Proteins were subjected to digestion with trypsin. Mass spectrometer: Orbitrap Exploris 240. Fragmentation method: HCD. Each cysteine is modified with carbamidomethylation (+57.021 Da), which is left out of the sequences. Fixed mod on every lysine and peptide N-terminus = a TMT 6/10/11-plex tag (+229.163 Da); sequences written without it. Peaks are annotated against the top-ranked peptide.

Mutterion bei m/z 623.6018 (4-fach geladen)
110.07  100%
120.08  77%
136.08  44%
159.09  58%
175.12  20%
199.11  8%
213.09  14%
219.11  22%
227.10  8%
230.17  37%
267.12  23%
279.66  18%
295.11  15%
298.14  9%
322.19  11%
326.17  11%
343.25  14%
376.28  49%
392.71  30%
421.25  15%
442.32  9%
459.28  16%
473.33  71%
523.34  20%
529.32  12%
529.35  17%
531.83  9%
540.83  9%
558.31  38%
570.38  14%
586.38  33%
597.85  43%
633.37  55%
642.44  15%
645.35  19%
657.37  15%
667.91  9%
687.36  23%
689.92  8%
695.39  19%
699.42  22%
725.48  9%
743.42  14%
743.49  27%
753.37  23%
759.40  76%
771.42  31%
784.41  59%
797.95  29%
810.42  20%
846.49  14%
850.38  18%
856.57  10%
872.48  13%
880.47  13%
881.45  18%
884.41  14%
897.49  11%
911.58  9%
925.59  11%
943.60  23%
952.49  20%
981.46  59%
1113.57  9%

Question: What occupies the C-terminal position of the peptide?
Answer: Arginine, R.

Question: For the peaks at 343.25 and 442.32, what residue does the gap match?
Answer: The difference is 99.07, which corresponds to valine (V), residue mass 99.07.

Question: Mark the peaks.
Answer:
- 110.07: immonium H
- 120.08: immonium F
- 784.41: y6
- 633.37: b10++
- 597.85: b9++
- 558.31: y4
- 230.17: whole tag
- 392.71: y6++
- 797.95: b13++
- 743.49: b5
- 687.36: y5
- 943.60: b7
- 175.12: y1
- 279.66: y4++
- 529.35: b3
- 421.25: y3
- 642.44: b4
- 343.25: b1
- 880.47: y7-NH3
- 326.17: DLP internal
- 322.19: y2
- 897.49: y7
- 925.59: b7-H2O
- 856.57: b6
- 540.83: b8++
- 531.83: b8-H2O++
- 725.48: b5-H2O
- 442.32: b2
- 1113.57: y9
- 199.11: PE-CO internal
- 227.10: PE internal
- 689.92: b11++

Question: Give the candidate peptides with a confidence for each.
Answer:
  LVSLTLSHNAITDLPEHVFR (firm)

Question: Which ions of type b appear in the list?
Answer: b1, b2, b3, b4, b5, b6, b7, b8, b9, b10, b11 and b13.

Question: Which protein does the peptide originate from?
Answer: Carboxypeptidase N subunit 2 (Cpn2, Q9DBB9), residues 315 to 334.

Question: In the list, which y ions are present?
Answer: y1, y2, y3, y4, y5, y6, y7 and y9.